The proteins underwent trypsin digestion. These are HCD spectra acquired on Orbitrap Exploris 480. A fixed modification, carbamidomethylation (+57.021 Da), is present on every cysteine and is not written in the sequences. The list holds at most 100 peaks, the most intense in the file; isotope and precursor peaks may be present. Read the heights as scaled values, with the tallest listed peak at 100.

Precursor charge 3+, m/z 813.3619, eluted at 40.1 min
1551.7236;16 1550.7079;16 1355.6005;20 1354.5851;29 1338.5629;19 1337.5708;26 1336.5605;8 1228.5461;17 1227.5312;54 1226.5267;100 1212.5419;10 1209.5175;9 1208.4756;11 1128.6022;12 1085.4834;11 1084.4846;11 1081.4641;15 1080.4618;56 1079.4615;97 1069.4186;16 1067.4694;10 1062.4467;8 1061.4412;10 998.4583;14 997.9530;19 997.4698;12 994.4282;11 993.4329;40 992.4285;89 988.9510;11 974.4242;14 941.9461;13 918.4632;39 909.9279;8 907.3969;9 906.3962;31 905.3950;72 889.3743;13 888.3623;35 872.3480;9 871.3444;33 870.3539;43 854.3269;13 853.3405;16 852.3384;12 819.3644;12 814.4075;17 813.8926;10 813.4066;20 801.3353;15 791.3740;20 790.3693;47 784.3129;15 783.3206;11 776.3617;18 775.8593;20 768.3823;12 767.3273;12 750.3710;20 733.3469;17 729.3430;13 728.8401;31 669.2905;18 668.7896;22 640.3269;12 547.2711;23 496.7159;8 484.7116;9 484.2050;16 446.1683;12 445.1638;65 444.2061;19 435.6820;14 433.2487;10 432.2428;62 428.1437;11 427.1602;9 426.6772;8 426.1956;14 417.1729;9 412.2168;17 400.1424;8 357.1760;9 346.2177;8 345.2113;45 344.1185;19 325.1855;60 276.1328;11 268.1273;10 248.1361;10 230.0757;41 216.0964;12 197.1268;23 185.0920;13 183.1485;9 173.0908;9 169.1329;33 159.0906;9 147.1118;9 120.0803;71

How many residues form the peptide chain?
23 residues in total.

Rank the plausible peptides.
#1 NDNTPSTASPVQFSSDGWDSPTK, probability 99%

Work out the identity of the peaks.
1226.5267,y11
1079.4615,y10
992.4285,y9
905.3950,y8
120.0803,immonium F
445.1638,b4
432.2428,y4
325.1855,internal-PVQ
1080.4618,y10 isotope
1227.5312,y11 isotope
790.3693,y7
345.2113,y3
870.3539,b9-H2O
230.0757,b2
993.4329,y9 isotope
888.3623,b9
871.3444,b9-NH3
169.1329,internal-PV-CO
906.3962,y8 isotope
1354.5851,y12
1337.5708,y12-NH3
547.2711,y5
197.1268,internal-PV
668.7896,y12-H2O++
775.8593,y14++
791.3740,y7 isotope
444.2061,internal-PSTAS
344.1185,b3
1338.5629,y12-NH3 isotope
669.2905,y12-H2O++ isotope
776.3617,y14++ isotope
412.2168,internal-SPVQ
733.3469,y6
1550.7079,y14
1551.7236,y14 isotope
801.3353,b8
1081.4641,y10 2nd isotope
784.3129,b8-NH3
974.4242,y9-H2O
185.0920,internal-PS
216.0964,internal-NT
819.3644,y15++
446.1683,b4 isotope
1084.4846,b11
988.9510,y19-NH3++
276.1328,internal-QF
1085.4834,b11 isotope
428.1437,b4-NH3
783.3206,b8-H2O
994.4282,y9 2nd isotope
1212.5419,b12
248.1361,internal-QF-CO
1067.4694,b11-NH3
1061.4412,y10-H2O
433.2487,y4 isotope
147.1118,y1
872.3480,b9-NH3 isotope
159.0906,immonium W
427.1602,b4-H2O
907.3969,y8 2nd isotope
357.1760,internal-PSTA
173.0908,internal-TA
417.1729,a4
496.7159,y9++
1062.4467,y10-H2O isotope
1336.5605,y12-H2O
346.2177,y3 isotope

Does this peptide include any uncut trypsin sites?
None were missed.

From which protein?
Guanyl-specific ribonuclease pgl-3 (pgl-3, G5EBV6), residues 526 to 548.